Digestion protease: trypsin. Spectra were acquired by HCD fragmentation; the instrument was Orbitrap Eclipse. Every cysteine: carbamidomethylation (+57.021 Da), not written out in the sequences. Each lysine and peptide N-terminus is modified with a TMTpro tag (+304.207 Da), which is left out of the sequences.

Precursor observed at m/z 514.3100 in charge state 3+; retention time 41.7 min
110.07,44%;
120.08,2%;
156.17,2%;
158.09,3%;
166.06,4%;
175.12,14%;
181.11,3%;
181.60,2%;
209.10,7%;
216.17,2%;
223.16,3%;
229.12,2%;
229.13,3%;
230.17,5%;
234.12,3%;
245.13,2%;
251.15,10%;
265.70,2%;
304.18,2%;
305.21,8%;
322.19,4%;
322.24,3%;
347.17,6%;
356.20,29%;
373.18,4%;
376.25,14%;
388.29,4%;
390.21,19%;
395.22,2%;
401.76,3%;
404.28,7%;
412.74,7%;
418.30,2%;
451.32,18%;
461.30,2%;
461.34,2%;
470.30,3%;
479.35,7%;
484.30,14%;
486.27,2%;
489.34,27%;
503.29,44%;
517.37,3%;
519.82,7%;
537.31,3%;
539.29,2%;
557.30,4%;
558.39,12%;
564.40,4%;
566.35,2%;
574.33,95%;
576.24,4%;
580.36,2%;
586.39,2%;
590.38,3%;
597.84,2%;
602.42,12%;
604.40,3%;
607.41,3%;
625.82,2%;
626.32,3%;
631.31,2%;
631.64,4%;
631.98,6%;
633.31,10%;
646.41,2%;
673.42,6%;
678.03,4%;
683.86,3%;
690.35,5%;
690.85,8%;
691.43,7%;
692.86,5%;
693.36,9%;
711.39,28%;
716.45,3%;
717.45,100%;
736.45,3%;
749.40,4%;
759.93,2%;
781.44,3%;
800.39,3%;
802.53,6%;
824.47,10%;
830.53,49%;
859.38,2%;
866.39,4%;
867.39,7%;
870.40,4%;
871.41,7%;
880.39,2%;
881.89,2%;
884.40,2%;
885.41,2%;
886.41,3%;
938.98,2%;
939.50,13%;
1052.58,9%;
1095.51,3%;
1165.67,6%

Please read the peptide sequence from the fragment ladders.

Neutral mass 1539.908 Da (precursor m/z 514.3100, 3+).

From a start of water plus a proton (19.018), the y ions read from the C-terminal end:
y1 175.12: +156.10 = R
y ion 390.21: +215.09 = possibly N + T, or Q + S (order not shown)
y ion 503.29: +113.08 = L/I
y ion 574.33: +71.04 = A
y ion 711.39: +137.06 = H
y ion 824.47: +113.08 = L/I
y ion 939.50: +115.03 = D
y ion 1052.58: +113.08 = L/I
y ion 1165.67: +113.09 = L/I
Spacing between the final y ion and MH+: 375.25 = A with the terminal +304.21

Start at 1.007 (a proton) and follow the b series from the N-terminus:
b1 376.25: +375.24 = A with the terminal +304.21
b2 489.34: +113.09 = L/I
b3 602.42: +113.08 = L/I
b4 717.45: +115.03 = D
b5 830.53: +113.08 = L/I

Together the steps give ALLDLHAL<gap 215.09>R, with each open stretch written as its mass. L is written for L/I.

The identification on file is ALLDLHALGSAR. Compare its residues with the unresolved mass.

215.09 Da is GSA, whose residues add up to 215.091.
Calculated mass 1539.906 Da; observed 1539.908 Da.

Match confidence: 0.99
Peak labels: 717.45 = b(4), 574.33 = y(6), 830.53 = b(5), 110.07 = H immonium, 503.29 = y(5), 356.20 = y(7)++, 711.39 = y(7), 489.34 = b(2), 390.21 = y(4), 175.12 = y(1), 376.25 = b(1), 484.30 = b(6)++, 939.50 = y(9), 602.42 = b(3), 824.47 = y(8), 251.15 = internal LH, 1052.58 = y(10), 305.21 = intact tag, 209.10 = internal HA, 412.74 = y(8)++, 519.82 = b(7)++, 1165.67 = y(11), 802.53 = a(5), 322.19 = internal LHA, 373.18 = y(4)-NH3, 557.30 = y(6)-NH3, 181.11 = internal HA-CO, 158.09 = y(1)-NH3, 223.16 = internal LH-CO, 229.13 = y(2)-NH3, 486.27 = y(5)-NH3, 461.34 = a(2), 229.12 = internal LD